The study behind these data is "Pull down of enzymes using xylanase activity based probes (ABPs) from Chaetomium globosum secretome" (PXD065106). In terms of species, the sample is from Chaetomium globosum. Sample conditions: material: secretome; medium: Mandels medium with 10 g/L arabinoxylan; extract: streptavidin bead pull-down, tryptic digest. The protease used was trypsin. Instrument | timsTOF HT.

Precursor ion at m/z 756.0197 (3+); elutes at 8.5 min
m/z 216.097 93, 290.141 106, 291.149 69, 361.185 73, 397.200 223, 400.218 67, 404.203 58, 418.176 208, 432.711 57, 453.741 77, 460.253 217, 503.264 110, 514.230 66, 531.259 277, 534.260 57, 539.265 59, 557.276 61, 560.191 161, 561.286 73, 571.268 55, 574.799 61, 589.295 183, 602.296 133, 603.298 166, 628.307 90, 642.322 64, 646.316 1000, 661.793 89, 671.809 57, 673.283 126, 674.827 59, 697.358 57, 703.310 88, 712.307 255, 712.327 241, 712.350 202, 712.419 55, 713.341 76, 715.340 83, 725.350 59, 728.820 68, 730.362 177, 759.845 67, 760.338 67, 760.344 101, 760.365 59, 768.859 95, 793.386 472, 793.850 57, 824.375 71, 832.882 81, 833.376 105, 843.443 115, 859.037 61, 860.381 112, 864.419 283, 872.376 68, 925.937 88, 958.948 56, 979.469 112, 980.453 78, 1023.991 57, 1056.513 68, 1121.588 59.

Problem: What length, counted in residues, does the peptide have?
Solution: It contains 21 residues.

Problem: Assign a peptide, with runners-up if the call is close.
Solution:
- AMSQIAQLTNNDDAFGEVADR (0.99)

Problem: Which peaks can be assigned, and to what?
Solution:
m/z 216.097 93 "int SQ", 290.141 106 "y2", 291.149 69 "unassigned", 361.185 73 "y3", 397.200 223 "y7^2", 400.218 67 "int SQIA", 404.203 58 "unassigned", 418.176 208 "b4", 432.711 57 "y8^2", 453.741 77 "unassigned", 460.253 217 "y4", 503.264 110 "a5", 514.230 66 "b5-17", 531.259 277 "b5", 534.260 57 "unassigned", 539.265 59 "unassigned", 557.276 61 "unassigned", 560.191 161 "unassigned", 561.286 73 "unassigned", 571.268 55 "unassigned", 574.799 61 "unassigned", 589.295 183 "y5", 602.296 133 "b6", 603.298 166 "unassigned", 628.307 90 "y6-18", 642.322 64 "unassigned", 646.316 1000 "y6", 661.793 89 "y12^2", 671.809 57 "unassigned", 673.283 126 "unassigned", 674.827 59 "unassigned", 697.358 57 "unassigned", 703.310 88 "y13-18^2", 712.307 255 "y13^2", 712.327 241 "unassigned", 712.350 202 "b7-18", 712.419 55 "unassigned", 713.341 76 "b7-17", 715.340 83 "unassigned", 725.350 59 "unassigned", 728.820 68 "unassigned", 730.362 177 "b7", 759.845 67 "y14-18^2", 760.338 67 "y14-17^2", 760.344 101 "y14-18^2+i", 760.365 59 "unassigned", 768.859 95 "y14^2", 793.386 472 "y7", 793.850 57 "unassigned", 824.375 71 "y15-17^2", 832.882 81 "y15^2", 833.376 105 "unassigned", 843.443 115 "b8", 859.037 61 "unassigned", 860.381 112 "unassigned", 864.419 283 "y8", 872.376 68 "unassigned", 925.937 88 "unassigned", 958.948 56 "unassigned", 979.469 112 "unassigned", 980.453 78 "y18-17^2", 1023.991 57 "y19-17^2", 1056.513 68 "unassigned", 1121.588 59 "unassigned".